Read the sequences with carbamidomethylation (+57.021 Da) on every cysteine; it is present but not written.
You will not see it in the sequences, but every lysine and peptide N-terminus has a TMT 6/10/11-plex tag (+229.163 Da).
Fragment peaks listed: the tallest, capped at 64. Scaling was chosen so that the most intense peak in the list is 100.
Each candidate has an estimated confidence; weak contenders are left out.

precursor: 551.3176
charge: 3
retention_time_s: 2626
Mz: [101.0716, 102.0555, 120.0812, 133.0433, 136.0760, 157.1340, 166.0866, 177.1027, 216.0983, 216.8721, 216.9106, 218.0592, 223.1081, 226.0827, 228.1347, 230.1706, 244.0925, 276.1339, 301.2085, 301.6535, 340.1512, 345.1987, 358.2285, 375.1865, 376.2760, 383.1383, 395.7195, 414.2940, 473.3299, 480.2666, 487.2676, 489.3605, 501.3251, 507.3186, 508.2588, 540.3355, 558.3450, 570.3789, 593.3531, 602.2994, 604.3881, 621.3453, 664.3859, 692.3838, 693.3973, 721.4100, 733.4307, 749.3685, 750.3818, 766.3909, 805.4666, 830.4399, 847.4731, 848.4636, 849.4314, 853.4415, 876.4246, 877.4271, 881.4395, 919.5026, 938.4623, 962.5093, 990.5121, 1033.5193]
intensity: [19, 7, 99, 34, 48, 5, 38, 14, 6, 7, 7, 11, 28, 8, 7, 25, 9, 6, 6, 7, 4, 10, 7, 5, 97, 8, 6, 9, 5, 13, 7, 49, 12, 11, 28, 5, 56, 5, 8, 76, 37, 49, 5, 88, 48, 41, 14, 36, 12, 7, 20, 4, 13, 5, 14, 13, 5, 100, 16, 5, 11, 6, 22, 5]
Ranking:
1. DYIALNEDLK (60%)
2. DYLALNEDLK (35%)
These differ only by I and L, which have the same mass.
Annotated peaks under the best match: 102.06 is immonium E | 136.08 is immonium Y | 230.17 is whole tag | 345.20 is b1 | 376.28 is y1 | 480.27 is a2 | 489.36 is y2 | 508.26 is b2 | 593.35 is a3 | 604.39 is y3 | 621.35 is b3 | 664.39 is a4 | 692.38 is b4 | 733.43 is y4 | 805.47 is b5 | 830.44 is y5-NH3 | 847.47 is y5 | 919.50 is b6

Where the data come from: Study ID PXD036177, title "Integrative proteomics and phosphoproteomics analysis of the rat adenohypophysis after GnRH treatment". The sample was obtained from Rattus norvegicus. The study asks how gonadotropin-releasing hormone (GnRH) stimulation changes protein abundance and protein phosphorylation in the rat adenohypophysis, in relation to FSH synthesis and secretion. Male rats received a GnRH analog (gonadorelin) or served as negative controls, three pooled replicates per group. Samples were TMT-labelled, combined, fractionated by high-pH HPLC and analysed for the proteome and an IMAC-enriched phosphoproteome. Experimental condition: material: adenohypophysis; multiplexed conditions: negative control and GnRH (gonadorelin) treated. The proteins underwent trypsin digestion. Instrument: Q Exactive HF, HCD.